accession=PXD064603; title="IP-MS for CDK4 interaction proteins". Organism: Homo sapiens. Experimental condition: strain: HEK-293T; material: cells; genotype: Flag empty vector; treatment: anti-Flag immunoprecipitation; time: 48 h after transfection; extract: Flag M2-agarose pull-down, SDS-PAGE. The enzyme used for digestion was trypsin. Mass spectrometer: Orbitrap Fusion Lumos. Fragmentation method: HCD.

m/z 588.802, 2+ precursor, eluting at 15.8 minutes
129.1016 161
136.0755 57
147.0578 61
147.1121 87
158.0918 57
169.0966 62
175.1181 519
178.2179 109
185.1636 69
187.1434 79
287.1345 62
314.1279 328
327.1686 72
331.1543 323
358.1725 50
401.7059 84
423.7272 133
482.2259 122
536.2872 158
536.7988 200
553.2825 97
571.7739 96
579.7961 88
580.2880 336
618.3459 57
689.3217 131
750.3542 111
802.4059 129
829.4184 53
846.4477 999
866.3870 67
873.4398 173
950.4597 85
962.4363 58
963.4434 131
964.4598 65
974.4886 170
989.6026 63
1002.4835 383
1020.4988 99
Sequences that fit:
1. C[+57.0215]R[+14.0157]PFNLAER (good, 90%)
Mods: carbamidomethylation on C1 and methylation on R2
Formula: C50H81N17O14S
Protein: Kinesin-like protein KIF11 (KIF11, P52732)
Identified fragments: 158.09 y(1)-17; 175.12 y(1); 287.13 y(2)-17; 314.13 b(2)-17; 331.15 b(2); 358.17 y(3)-17; 401.71 b(6)^2; 423.73 y(7)^2; 579.80 prec-18^2; 580.29 prec-17^2; 689.32 b(5); 802.41 b(6); 829.42 y(7)-17; 846.45 y(7); 873.44 b(7); 974.49 a(8); 1002.48 b(8)